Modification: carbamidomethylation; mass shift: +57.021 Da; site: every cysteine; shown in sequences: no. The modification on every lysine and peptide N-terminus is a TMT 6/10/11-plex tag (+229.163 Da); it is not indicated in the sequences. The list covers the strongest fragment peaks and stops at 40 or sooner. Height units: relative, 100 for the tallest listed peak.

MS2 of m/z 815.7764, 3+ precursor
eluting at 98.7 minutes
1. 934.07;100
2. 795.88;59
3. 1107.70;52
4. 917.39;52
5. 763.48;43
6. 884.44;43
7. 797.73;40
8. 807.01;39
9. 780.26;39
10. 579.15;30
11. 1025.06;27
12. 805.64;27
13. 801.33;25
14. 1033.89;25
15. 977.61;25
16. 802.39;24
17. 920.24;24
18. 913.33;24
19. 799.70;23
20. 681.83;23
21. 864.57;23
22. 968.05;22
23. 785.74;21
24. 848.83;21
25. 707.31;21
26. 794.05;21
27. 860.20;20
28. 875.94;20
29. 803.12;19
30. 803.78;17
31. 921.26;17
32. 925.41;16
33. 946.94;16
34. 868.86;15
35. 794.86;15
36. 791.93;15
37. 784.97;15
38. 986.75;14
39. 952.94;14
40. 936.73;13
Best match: HLEVQVLADQYGNAVSLFGR
ID confidence: secure
Mods: only the fixed ones
Elemental formula: C107[13C]4H174N29[15N]O32
Monoisotopic mass: 2444.3015 Da
Precursor mass error: +2.4 ppm
Explained intensity: 34%
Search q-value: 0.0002
Source protein: Acetyl-CoA carboxylase 2 (Acacb, E9Q4Z2)
Protein positions: 490-509
Stretches of unproven order: H1-Q5, V6-Q10, L17-F18, G19-R20
Ions assigned:
1. 934.07;100 <b15²⁺>
2. 795.88;59 <unassigned>
3. 1107.70;52 <b18²⁺>
4. 917.39;52 <unassigned>
5. 763.48;43 <b11²⁺>
6. 884.44;43 <b14²⁺>
7. 797.73;40 <unassigned>
8. 807.01;39 <unassigned>
9. 780.26;39 <unassigned>
10. 579.15;30 <y5>
11. 1025.06;27 <unassigned>
12. 805.64;27 <y15²⁺>
13. 801.33;25 <unassigned>
14. 1033.89;25 <unassigned>
15. 977.61;25 <b16²⁺>
16. 802.39;24 <unassigned>
17. 920.24;24 <unassigned>
18. 913.33;24 <unassigned>
19. 799.70;23 <unassigned>
20. 681.83;23 <b10²⁺>
21. 864.57;23 <unassigned>
22. 968.05;22 <unassigned>
23. 785.74;21 <unassigned>
24. 848.83;21 <b13²⁺>
25. 707.31;21 <unassigned>
26. 794.05;21 <unassigned>
27. 860.20;20 <unassigned>
28. 875.94;20 <unassigned>
29. 803.12;19 <unassigned>
30. 803.78;17 <unassigned>
31. 921.26;17 <unassigned>
32. 925.41;16 <unassigned>
33. 946.94;16 <unassigned>
34. 868.86;15 <unassigned>
35. 794.86;15 <unassigned>
36. 791.93;15 <b12²⁺>
37. 784.97;15 <unassigned>
38. 986.75;14 <unassigned>
39. 952.94;14 <unassigned>
40. 936.73;13 <unassigned>

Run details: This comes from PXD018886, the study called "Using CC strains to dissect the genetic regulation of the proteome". The biological source of the sample is Mus musculus. Liver proteomes from male and female mice of 58 Collaborative Cross inbred strains were profiled to study genetic and sex regulation of protein abundance and map protein QTLs. Samples were multiplexed in twelve TMT11plex sets with a pooled reference channel, each fractionated before LC-MS/MS. Sample details: material: liver; strain: Collaborative Cross inbred strains (mixed); mixed: 10 Collaborative Cross mice of both sexes plus pooled reference channel. Digestion was done with trypsin. Acquisition details: instrument Orbitrap Fusion Lumos, fragmentation CID. The fragment scans are low resolution (about ±0.5 m/z).